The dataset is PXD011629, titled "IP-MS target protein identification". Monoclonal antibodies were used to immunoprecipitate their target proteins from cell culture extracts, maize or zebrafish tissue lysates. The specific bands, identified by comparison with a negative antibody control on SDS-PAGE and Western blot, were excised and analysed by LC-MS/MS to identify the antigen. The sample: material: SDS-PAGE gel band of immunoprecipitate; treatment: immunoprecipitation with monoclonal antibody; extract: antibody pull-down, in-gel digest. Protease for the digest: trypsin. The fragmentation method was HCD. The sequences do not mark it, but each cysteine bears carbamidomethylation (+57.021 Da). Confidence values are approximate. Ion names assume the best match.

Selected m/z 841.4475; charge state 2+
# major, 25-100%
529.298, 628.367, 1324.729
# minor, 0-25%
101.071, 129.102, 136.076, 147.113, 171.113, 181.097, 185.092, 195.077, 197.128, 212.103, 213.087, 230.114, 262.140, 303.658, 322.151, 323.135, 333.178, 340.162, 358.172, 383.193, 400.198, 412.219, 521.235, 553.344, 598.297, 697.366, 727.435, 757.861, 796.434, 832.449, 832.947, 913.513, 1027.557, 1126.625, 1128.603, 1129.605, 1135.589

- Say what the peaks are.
  a1 (101.071); y1-H2O (129.102); y1 (147.113); int VA (171.113); int VP (197.128); b2-H2O (212.103); b2-NH3 (213.087); b2 (230.114); y2 (262.140); y3 (333.178); b3-H2O (340.162); b3 (358.172); int PVAD (383.193); int VNW (400.198); int PTVN (412.219); y5 (529.298); int PTVNW (598.297); y6 (628.367); int PTVNWV (697.366); y7 (727.435); p-H2O++ (832.449); p-H2O++ 13C (832.947); y8 (913.513); y9 (1027.557); y10 (1126.625); b10-H2O (1135.589); y12 (1324.729)

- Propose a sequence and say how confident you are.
  #1 QTQPTVNWVVPVADK - very high, 99%

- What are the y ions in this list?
  y1, y2, y3, y5, y6, y7, y8, y9, y10 and y12.

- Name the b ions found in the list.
  b2 and b3.

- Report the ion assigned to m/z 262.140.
  Ion y2 is the peak at m/z 262.140: the last 2 residues (DK), charge 1+.

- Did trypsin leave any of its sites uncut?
  No missed cleavages.